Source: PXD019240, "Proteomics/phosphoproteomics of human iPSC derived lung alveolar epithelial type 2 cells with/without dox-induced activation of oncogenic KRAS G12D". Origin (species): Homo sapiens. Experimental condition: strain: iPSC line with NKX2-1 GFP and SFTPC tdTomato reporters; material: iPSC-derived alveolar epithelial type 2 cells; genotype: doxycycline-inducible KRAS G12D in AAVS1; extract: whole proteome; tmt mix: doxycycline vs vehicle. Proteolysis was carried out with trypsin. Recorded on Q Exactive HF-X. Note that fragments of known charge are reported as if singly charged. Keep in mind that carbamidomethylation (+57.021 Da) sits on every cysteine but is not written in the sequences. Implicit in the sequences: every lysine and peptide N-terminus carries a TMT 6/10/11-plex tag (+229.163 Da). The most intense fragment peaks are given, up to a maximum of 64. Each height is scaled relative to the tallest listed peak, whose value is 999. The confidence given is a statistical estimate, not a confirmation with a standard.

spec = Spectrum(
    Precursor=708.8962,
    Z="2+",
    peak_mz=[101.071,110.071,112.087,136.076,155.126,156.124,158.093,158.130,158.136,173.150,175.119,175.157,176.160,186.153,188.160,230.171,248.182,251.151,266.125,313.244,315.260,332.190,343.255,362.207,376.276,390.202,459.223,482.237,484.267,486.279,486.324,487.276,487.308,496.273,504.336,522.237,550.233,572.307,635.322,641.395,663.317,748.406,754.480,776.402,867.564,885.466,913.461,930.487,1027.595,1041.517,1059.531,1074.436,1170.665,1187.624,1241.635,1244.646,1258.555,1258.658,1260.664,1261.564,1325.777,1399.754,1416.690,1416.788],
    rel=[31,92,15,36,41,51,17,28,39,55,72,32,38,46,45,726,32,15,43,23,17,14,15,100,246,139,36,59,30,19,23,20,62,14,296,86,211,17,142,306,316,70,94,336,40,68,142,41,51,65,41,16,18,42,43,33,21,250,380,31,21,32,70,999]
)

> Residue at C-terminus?
Lysine, written K.

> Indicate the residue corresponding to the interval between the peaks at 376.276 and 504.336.
The spacing comes out at 128.060. That corresponds to glutamine (Q), residue mass 128.059.

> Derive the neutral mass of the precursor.
(m/z − 1.00728) × 2 = 1415.778 Da.

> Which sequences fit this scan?
- CCLLHQK, probability 99%

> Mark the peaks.
- precursor, 1416.788
- whole tag, 230.171
- b4, 776.402
- b3, 663.317
- y3, 641.395
- y2, 504.336
- y1, 376.276
- b2, 550.233
- b5, 913.461
- a3, 635.322
- b1, 390.202
- a1, 362.207
- y4, 754.480
- immonium H, 110.071
- a2, 522.237
- a4, 748.406
- a5, 885.466
- b6, 1041.517
- y2-NH3, 487.308
- y6, 1027.595
- int(HQ), 266.125
- y5, 867.564
- immonium Q, 101.071
- y2-H2O, 486.324
- int(LH), 251.151

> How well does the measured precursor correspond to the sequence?
Calculated m/z: 708.8964; error: -0.3 ppm.

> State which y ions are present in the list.
y1, y2, y3, y4, y5 and y6.

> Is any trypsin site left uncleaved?
It has none.